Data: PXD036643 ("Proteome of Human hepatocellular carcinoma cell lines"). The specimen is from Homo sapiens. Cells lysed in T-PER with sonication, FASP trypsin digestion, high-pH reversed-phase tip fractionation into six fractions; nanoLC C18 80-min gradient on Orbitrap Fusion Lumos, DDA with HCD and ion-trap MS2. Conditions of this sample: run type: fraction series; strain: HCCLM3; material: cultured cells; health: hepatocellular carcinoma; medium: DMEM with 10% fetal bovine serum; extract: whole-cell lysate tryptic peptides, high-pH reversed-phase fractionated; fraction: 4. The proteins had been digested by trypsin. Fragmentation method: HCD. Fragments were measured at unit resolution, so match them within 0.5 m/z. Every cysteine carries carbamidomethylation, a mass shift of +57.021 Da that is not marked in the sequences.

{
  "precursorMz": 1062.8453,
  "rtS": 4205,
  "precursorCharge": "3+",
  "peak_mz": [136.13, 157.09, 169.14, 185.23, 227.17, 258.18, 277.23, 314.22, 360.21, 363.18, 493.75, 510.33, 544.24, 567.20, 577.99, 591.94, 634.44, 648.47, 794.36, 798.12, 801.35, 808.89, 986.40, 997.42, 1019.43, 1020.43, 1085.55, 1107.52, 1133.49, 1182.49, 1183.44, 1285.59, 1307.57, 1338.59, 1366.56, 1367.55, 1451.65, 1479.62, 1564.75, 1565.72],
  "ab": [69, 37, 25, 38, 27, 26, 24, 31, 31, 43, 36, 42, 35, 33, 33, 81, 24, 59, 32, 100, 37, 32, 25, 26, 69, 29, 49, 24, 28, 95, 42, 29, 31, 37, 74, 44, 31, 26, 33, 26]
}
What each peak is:
363.18	y3
794.36	y7
1085.55	y10
1285.59	y12
798.12	y15^2+
185.23	b2
314.22	b3
1019.43	b10
510.33	b10^2+
1182.49	b11
591.94	b11^2+
648.47	b12^2+
1366.56	b13
1479.62	b14
258.18	y2-18
634.44	y12-18^2+
277.23	b6-18^2+
157.09	a2
136.13	immonium Y
1020.43	b10 iso1
1183.44	b11 iso1
1367.55	b13 iso1
Best candidate: SPEEGAETPVYLALLPPDAEGPHGQFVSEK with a sodium ion in place of a proton (+21.982 Da) (unlocalised)
Chance of being right: 0.40
Other candidates: none found